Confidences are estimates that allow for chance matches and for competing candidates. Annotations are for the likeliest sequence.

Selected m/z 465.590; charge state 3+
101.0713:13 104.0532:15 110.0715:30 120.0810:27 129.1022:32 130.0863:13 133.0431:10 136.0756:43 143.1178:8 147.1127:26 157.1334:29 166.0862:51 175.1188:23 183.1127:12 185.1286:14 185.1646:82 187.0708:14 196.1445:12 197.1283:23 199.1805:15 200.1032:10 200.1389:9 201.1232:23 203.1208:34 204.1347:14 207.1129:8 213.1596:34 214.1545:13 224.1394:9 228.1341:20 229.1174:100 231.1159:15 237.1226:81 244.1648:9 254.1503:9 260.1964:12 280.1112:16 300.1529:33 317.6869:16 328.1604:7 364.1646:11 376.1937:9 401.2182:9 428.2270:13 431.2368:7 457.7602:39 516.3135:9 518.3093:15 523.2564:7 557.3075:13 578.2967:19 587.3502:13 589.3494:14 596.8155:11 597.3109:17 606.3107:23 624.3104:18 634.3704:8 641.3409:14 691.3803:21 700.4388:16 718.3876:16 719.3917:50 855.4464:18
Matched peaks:
y1 +R: 175.12
y4 +PVF: 518.31
y5 +A: 589.35
y6 +E: 718.39
y7 +H: 855.45
y7^2: 428.23
y11^2: 641.34
b2 +LA: 185.13
y10-H2O^2: 596.82
y10-NH3^2: 597.31
a2: 157.13
immonium Q: 101.07
immonium H: 110.07
immonium F: 120.08
Peptide call: LAQQVHEAPVFR
Confidence in the match: fairly high, 95%
Modified residues: none
Intensity explained: 19%
Neutral mass: 1393.748 Da
Residues whose order the peaks leave open: Q3-V5, P9-F11

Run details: The sample was sourced from Arabidopsis thaliana. Sample conditions: material: anthers; time: flower stage 12-15; genotype: QQS overexpression (35S:QQS-Flag); extract: anti-FLAG immunoprecipitation. The proteins underwent trypsin digestion. Setup: LTQ, HCD.